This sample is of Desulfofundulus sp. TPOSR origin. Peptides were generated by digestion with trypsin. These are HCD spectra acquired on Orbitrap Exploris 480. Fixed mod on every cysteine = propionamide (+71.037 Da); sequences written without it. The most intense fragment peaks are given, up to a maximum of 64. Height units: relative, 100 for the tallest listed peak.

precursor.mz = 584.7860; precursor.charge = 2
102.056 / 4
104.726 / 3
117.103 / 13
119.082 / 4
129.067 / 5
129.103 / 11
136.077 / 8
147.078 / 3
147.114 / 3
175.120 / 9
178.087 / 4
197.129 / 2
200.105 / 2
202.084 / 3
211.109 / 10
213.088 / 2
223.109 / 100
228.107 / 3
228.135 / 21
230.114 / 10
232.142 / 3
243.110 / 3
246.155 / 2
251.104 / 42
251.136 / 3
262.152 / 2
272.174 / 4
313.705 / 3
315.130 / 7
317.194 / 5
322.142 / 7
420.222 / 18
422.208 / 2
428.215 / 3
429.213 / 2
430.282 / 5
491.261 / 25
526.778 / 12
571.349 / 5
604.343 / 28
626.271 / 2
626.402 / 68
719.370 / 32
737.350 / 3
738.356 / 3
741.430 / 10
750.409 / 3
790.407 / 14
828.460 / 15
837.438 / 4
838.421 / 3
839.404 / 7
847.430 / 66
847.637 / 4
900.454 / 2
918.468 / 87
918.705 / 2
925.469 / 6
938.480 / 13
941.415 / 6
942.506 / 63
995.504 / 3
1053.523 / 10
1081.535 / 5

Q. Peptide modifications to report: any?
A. No.

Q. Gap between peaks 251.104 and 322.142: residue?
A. The gap amounts to 71.038; the matching residue is alanine (A) at residue mass 71.037.

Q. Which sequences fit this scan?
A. SYAGADLAGTSR [99%]

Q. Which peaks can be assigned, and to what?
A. 223.109 is a2, 918.468 is y10, 847.430 is y9, 251.104 is b2, 719.370 is y7, 604.343 is y6, 491.261 is y5, 420.222 is y4, 790.407 is y8, 230.114 is internal-AGT, 175.120 is y1, 136.077 is imm(Y), 315.130 is internal-AGAD, 322.142 is b3, 129.067 is internal-AG, 1081.535 is y11, 200.105 is internal-AGA, 900.454 is y10-H2O, 262.152 is y2

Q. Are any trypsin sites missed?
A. Zero.

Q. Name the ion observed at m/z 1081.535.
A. The peak at m/z 1081.535 is the ion y11, which here means the last 11 residues (YAGADLAGTSR), charge 1+.